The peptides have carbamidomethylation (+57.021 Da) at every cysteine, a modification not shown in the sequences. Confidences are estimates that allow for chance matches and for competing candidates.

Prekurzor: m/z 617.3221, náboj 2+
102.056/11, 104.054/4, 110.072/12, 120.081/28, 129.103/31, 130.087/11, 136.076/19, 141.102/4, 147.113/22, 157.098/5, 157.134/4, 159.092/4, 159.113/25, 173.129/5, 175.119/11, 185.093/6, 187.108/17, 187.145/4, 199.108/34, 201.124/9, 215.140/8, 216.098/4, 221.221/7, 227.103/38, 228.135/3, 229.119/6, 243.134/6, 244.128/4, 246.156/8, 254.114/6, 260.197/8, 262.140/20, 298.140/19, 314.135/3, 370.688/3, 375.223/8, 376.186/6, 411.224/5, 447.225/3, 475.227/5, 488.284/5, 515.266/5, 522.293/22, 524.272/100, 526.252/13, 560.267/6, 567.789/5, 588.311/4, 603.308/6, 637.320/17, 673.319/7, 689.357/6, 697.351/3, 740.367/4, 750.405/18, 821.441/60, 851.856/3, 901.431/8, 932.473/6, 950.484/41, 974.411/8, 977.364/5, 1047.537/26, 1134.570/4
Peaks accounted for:
  102.056 imm(E)
  120.081 imm(F)
  129.103 y1-H2O
  130.087 y1-NH3
  147.113 y1
  157.098 int. SP-CO
  159.113 a2
  185.093 int. SP
  187.108 b2
  199.108 int. PE-CO
  201.124 int. LD-CO
  227.103 int. PE
  229.119 int. LD
  244.128 y2-H2O
  262.140 y2
  298.140 int. PEA
  314.135 int. SPE
  375.223 y3
  376.186 int. LDF
  411.224 y7²⁺
  447.225 int. ALDF
  515.266 y9-H2O²⁺
  522.293 y4
  524.272 y9²⁺
  526.252 int. PEALD
  567.789 y10²⁺
  637.320 y5
  673.319 int. PEALDF
  750.405 y6
  821.441 y7
  932.473 y8-H2O
  950.484 y8
  1047.537 y9
  1134.570 y10
Likeliest peptide: VSPEALDFLDK
Certainty: 99%
Modifications: none | Molecular formula: C56H88N12O19 | Theoretical neutral mass: 1232.6289 Da | Matched intensity: 77% | Bonds covered: 10 of 10 | Precursor neutral mass: 1232.630 Da

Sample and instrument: Sample source (organism): Homo sapiens. Sample details: material: bladder tissue; method: LC-MS/MS, Q Exactive HF. The data were collected using HCD fragmentation.